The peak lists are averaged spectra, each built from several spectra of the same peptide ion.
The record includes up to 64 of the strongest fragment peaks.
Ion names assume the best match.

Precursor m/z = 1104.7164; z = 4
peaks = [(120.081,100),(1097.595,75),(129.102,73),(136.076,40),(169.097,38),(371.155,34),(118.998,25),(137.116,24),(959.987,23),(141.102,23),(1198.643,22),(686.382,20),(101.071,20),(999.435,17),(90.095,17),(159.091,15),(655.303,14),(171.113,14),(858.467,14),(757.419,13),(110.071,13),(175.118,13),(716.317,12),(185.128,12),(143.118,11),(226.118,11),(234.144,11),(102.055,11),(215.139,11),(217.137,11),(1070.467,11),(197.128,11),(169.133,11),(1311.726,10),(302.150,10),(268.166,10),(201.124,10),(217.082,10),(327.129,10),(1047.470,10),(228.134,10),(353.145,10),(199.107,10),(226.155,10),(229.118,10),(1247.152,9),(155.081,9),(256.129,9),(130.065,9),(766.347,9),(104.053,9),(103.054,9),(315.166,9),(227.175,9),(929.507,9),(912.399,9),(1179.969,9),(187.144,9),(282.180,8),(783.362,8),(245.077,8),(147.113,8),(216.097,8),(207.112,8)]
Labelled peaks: 101.071 is imm. Q | 102.055 is imm. E | 104.053 is imm. M | 110.071 is imm. H | 120.081 is imm. F | 129.102 is y1-H2O | 136.076 is imm. Y | 147.113 is y1 | 159.091 is imm. W | 199.107 is y3 2+ | 234.144 is y2 | 256.129 is y4 2+ | 315.166 is b3 | 655.303 is y6 | 766.347 is b7 | 783.362 is y7 | 912.399 is y8 | 999.435 is y9 | 1070.467 is y10 | 1179.969 is b22 2+
Likeliest peptide: AKDGEHQTVMMGWTGDN(+0.98)GDPDN(+0.98)FFATLFSCAASEQGSNYSK, 90%
Mods: deamidation on N17 and deamidation on N22; Molecular formula: C188H271N49O69S3; Matched intensity: 38%; Cleavages seen: 12 of 40; Protein match: Dipeptide-binding protein (dppA, P23847); Protein positions: 421-461

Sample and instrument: The biological material was derived from Escherichia coli. Which fragmentation method? HCD.